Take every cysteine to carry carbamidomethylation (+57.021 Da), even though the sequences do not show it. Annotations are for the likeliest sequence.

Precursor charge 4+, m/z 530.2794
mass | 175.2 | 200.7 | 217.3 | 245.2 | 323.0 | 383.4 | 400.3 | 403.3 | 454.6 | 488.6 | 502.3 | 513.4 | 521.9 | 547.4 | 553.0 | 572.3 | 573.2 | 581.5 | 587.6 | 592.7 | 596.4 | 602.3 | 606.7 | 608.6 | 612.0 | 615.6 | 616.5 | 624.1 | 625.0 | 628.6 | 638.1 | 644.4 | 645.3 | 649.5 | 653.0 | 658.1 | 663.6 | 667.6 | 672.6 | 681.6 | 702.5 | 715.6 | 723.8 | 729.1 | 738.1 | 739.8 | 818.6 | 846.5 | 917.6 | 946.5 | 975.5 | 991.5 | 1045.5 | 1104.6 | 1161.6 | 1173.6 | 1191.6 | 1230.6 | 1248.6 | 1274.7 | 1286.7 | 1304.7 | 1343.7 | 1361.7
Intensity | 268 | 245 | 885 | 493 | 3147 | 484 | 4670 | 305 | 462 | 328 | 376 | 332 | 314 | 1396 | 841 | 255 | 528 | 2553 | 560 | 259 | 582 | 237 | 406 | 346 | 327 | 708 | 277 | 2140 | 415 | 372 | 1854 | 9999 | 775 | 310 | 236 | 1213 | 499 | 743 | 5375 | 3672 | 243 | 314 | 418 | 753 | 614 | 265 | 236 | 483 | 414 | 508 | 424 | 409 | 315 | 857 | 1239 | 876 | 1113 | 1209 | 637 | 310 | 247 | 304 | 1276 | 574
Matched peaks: 175.2 = y1 +R, 400.3 = y3 +PQ, 200.7 = y3^2, 547.4 = y4 +F, 644.4 = y5 +P, 323.0 = y5^2, 846.5 = b7, 975.5 = b8 +E, 1104.6 = b9 +E, 553.0 = b9^2, 1161.6 = b10 +G, 581.5 = b10^2, 1274.7 = b11 +I, 638.1 = b11^2, 1361.7 = b12 +S, 681.6 = b12^2, 738.1 = b13^2 +I, 383.4 = y3-17, 1343.7 = b12-18, 672.6 = b12-18^2, 645.3 = y5 iso1
Interpretation: AVKERFDEEGISIPFPQR
Reliability: 0.99
Other candidates: none close
Chemical formula: C95H148N26O29
Calculated monoisotopic mass: 2117.0906 Da
Share of listed intensity explained: 65%
Backbone bonds with an ion: 10 of 17
Precursor neutral mass: 2117.088 Da
Stretches of unproven order: A1-D7, P16-Q17

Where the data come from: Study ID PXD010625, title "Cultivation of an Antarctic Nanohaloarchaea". The study cultivates the Antarctic nanohaloarchaeon Candidatus Nanohaloarchaeum antarcticus and shows it depends on the haloarchaeal host Halorubrum lacusprofundi. Proteomics of an enrichment co-culture rich in the nanohaloarchaeon assessed its metabolic pathways and the very large SPEARE protein. Protein from one culture was separated by gel electrophoresis into molecular-weight slices, and each slice was analysed. Sample details: run type: fraction series; organism: Candidatus Nanohaloarchaeum antarcticus with Halorubrum lacusprofundi (enrichment co-culture); material: cells (whole cell protein extract); extract: SDS-PAGE gel slice, in-gel trypsin digest; fraction: gel slice below 52 kDa. Protease: trypsin. The instrument used was Orbitrap Fusion Lumos. Fragment tolerance: 0.5 m/z.